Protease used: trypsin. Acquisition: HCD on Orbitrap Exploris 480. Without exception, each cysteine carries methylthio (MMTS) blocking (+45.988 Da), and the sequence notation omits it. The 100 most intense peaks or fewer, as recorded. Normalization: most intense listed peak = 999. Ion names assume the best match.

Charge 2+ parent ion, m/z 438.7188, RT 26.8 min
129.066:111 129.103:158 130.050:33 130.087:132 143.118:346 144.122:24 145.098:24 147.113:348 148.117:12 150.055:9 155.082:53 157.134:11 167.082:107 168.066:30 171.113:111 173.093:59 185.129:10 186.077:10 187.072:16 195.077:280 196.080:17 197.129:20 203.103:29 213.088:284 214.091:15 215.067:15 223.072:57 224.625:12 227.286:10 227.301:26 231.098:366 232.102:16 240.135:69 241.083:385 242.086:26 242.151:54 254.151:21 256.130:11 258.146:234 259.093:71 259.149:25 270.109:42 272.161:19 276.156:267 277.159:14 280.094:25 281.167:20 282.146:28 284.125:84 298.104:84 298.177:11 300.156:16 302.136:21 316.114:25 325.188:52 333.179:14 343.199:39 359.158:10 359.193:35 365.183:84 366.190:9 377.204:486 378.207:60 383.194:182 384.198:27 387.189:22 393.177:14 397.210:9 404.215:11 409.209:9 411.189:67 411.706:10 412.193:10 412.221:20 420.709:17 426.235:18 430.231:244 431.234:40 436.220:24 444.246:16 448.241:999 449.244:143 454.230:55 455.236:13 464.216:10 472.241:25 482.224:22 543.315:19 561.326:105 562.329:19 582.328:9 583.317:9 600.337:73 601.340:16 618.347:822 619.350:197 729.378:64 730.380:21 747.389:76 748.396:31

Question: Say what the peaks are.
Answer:
* 147.113 = y1+
* 276.156 = y2+
* 377.204 = y3+
* 448.241 = y4+
* 224.625 = y4++
* 561.326 = y5+
* 281.167 = y5++
* 618.347 = y6+
* 747.389 = y7+
* 259.093 = b2+
* 316.114 = b3+
* 129.103 = y1-H2O+
* 130.087 = y1-NH3+
* 258.146 = y2-H2O+
* 359.193 = y3-H2O+
* 430.231 = y4-H2O+
* 543.315 = y5-H2O+
* 272.161 = y5-H2O++
* 600.337 = y6-H2O+
* 729.378 = y7-H2O+
* 241.083 = b2-H2O+
* 298.104 = b3-H2O+
* 411.189 = b4-H2O+
* 482.224 = b5-H2O+
* 231.098 = a2+
* 143.118 = internal GL-CO
* 145.098 = internal AT-CO
* 155.082 = internal AT-H2O
* 157.134 = internal LA-CO
* 171.113 = internal GL
* 173.093 = internal AT
* 185.129 = internal LA
* 187.072 = internal EG
* 242.151 = internal GLA
* 282.146 = internal EGL-H2O
* 284.125 = internal ATE-H2O
* 300.156 = internal EGL
* 302.136 = internal ATE
* 343.199 = internal GLAT
* 144.122 = internal GL-CO isotope
* 148.117 = y1+ isotope
* 232.102 = a2+ isotope
* 242.086 = b2-H2O+ isotope
* 259.149 = y2-H2O+ isotope
* 277.159 = y2+ isotope
* 378.207 = y3+ isotope
* 412.193 = b4-H2O+ isotope
* 431.234 = y4-H2O+ isotope
* 449.244 = y4+ isotope
* 562.329 = y5+ isotope
* 601.340 = y6-H2O+ isotope
* 619.350 = y6+ isotope
* 730.380 = y7-H2O+ isotope
* 748.396 = y7+ isotope

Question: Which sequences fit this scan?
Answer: EEGLATEK, probability 99%

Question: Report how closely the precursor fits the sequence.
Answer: Expected m/z 438.7191; deviation -0.7 ppm.

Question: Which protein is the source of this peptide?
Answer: Co-chaperone protein p23-1 (P23-1, Q8L7U4), residues 220 to 227; it is shared, with other genes numbering 2.